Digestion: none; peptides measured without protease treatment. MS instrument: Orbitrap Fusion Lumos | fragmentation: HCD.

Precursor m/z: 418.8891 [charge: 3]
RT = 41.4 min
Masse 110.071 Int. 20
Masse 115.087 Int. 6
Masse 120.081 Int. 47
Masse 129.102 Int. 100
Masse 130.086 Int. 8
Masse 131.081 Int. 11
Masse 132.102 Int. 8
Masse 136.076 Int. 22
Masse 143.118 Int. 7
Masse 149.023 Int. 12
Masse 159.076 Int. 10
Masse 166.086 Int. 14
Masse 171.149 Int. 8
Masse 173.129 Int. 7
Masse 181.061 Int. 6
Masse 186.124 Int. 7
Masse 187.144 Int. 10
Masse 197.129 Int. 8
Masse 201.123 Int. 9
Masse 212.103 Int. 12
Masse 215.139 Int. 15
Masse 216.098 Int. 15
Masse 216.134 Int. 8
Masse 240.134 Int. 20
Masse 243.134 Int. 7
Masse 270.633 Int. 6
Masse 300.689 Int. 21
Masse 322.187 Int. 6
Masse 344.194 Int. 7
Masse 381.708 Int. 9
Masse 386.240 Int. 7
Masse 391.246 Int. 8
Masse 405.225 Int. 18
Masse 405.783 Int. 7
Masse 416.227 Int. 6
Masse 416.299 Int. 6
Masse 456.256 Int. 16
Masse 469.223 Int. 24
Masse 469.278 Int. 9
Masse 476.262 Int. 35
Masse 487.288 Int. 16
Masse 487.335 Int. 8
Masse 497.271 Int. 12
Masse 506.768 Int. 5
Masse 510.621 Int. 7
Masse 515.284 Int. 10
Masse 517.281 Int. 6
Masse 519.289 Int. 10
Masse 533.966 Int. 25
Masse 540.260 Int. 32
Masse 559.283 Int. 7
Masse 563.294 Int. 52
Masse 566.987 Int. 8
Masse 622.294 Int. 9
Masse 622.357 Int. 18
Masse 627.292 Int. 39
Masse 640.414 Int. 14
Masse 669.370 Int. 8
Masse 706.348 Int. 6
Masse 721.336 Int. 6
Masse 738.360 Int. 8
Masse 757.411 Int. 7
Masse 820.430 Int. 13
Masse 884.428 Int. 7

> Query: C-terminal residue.
Phenylalanine, F.

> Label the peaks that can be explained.
120.081 is imm. F | 166.086 is y1 | 215.139 is a2 | 243.134 is b2 | 270.633 is y4(2+) | 322.187 is y2 | 386.240 is KGSL internal | 405.225 is y3-CH4SO | 469.223 is y3 | 476.262 is y4-CH4SO | 487.288 is a5 | 497.271 is b5-H2O | 506.768 is y9(2+) | 515.284 is b5 | 540.260 is y4 | 563.294 is y5-CH4SO | 627.292 is y5 | 820.430 is y8-CH4SO | 884.428 is y8

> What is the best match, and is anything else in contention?
LEKGSLSAM[Oxidation]RF (confidence 99%)